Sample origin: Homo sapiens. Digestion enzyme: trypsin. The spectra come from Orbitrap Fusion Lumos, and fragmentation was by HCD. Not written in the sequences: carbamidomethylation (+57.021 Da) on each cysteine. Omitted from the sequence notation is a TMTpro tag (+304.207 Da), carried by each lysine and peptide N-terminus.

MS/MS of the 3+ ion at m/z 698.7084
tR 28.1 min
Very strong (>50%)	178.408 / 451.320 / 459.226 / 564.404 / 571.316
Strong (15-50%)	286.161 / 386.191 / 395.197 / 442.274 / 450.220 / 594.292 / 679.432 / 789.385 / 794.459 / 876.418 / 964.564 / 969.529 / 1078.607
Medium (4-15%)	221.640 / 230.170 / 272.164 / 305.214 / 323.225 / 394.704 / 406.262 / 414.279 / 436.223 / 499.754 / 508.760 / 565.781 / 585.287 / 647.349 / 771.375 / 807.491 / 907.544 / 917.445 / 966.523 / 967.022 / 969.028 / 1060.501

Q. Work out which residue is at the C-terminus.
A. K, that is, lysine.

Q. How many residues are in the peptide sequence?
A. Residues: 12.

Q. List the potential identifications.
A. HEW[+31.9898]QVNGLDDIK
Estimated probability: 0.90

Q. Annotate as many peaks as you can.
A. b(1)(2+) at 221.64 | b(2)(2+) at 286.16 | whole tag at 305.21 | b(3)-H2O(2+) at 386.19 | b(3)(2+) at 395.20 | a(1) at 414.28 | b(1) at 442.27 | b(4)-H2O(2+) at 450.22 | y(1) at 451.32 | b(4)(2+) at 459.23 | b(5)-H2O(2+) at 499.75 | b(5)(2+) at 508.76 | y(2) at 564.40 | b(6)(2+) at 565.78 | b(2) at 571.32 | b(7)-H2O(2+) at 585.29 | b(7)(2+) at 594.29 | y(3) at 679.43 | b(3)-H2O at 771.38 | b(3) at 789.39 | y(4) at 794.46 | y(5) at 907.54 | b(4) at 917.45 | y(6) at 964.56 | y(7) at 1078.61

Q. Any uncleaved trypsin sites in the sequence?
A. No, none.

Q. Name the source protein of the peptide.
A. Cofilin-2 (CFL2, Q9Y281), residues 133 to 144.